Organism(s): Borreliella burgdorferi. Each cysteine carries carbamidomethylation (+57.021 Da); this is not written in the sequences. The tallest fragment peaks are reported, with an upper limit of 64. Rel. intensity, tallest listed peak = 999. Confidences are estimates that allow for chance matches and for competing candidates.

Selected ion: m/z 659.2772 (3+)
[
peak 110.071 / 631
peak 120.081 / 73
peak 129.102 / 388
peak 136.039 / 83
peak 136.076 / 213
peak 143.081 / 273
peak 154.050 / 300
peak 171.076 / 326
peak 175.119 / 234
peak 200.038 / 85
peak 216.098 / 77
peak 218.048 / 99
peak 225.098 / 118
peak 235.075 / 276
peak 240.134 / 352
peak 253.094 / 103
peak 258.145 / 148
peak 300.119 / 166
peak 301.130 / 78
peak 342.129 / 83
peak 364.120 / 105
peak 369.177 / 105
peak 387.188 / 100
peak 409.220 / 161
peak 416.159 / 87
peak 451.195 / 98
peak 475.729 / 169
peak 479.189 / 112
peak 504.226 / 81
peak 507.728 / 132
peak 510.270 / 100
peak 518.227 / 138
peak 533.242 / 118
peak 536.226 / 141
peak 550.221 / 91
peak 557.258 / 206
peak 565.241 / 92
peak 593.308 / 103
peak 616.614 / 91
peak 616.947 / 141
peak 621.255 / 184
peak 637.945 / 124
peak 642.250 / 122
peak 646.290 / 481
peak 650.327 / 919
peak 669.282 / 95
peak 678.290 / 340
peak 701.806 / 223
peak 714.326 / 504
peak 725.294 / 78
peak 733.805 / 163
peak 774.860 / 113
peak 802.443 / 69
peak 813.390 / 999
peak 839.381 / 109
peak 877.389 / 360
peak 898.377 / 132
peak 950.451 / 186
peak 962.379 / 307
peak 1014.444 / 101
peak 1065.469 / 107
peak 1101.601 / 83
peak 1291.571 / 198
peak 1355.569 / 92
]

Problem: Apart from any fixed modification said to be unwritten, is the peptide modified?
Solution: Yes. To report: oxidation on M2 and oxidation on M12.

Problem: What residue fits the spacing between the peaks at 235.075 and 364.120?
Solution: Spacing 129.045 -> glutamate (E), residue mass 129.043.

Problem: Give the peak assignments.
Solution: y1 +R (175.119), y3 +SF (409.220), y4 +T (510.270), y6 +GM[+15.9949] (714.326), y7 +Y (877.389), y8 +H (1014.444), y8^2 (507.728), y9^2 +D (565.241), y11 +PE (1355.569), y11^2 (678.290), b2 +SM[+15.9949] (235.075), b3 +E (364.120), b5 +KE (621.255), b8 +PED (962.379), b9^2 +H (550.221), y5-CH4SO (593.308), y6-CH4SO (650.327), y7-CH4SO (813.390), y8-CH4SO (950.451), y8-CH4SO^2 (475.729), y9-CH4SO (1065.469), y9-CH4SO^2 (533.242), y11-CH4SO (1291.571), y11-CH4SO^2 (646.290), y11-H2O^2 (669.282), b2-CH4SO (171.076), b3-CH4SO (300.119), b5-CH4SO (557.258), b8-CH4SO (898.377), prec-CH4SO^3 (637.945), PED internal (342.129), EKE-H2O internal (369.177), EKE internal (387.188), DHY internal (416.159), PEDH internal (479.189), PEDHY internal (642.250), imm H (110.071), imm F (120.081), imm Y (136.076)

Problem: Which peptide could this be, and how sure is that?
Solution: SM[+15.9949]EKEPEDHYGM[+15.9949]TSFR - confident, 99%

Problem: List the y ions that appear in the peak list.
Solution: y1, y3, y4, y6, y7, y8, y9 and y11.

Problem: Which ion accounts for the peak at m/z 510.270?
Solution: You are looking at y4 at m/z 510.270, which corresponds to the last 4 residues (TSFR), charge 1+.

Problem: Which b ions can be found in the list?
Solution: b2, b3, b5, b8 and b9.